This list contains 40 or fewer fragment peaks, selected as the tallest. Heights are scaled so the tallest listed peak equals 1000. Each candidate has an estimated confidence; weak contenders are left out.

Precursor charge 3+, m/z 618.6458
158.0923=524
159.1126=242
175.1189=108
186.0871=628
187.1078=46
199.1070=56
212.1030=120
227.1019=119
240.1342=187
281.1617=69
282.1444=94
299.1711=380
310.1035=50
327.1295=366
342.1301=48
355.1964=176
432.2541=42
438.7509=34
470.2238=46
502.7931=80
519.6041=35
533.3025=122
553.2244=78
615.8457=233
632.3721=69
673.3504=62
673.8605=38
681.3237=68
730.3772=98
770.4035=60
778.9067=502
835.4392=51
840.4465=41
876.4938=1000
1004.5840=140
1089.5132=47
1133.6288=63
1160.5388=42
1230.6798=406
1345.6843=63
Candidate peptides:
1. SVGILSHAWEQTQQGGR: 0.90
Chemical formula: C79H124N26O26; Error: -1.3 ppm; Cleavages seen: 4 of 16; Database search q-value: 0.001; From protein: citrate synthase (unknown stereospecificity) (gltA2, Q1LFR5); Measured neutral mass: 1852.916 Da; Residues whose order the peaks leave open: S1-V2, G3-H7, W9-G16
Ion assignments:
  158.0923 y1-NH3
  159.1126 a2
  175.1189 y1
  187.1078 b2
  1089.5132 y9
  1160.5388 y10
Likely co-fragmented peptide: NAIPNDPEKPFVTSGIR, charge 3, m/z 618.99; its peaks: b2 186.0871, b3 299.1711, y4 432.2541, y5 533.3025, y6 632.3721, y8 876.4938, y9 1004.5840, y10 1133.6288, y11 1230.6798

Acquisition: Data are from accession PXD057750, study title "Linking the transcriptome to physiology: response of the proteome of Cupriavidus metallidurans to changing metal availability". The material is from Cupriavidus metallidurans CH34. Experimental condition: medium: Tris-buffered mineral salt medium with sodium gluconate. Proteins were proteolysed with trypsin. Fragmentation by HCD; spectra measured on Orbitrap Exploris 480.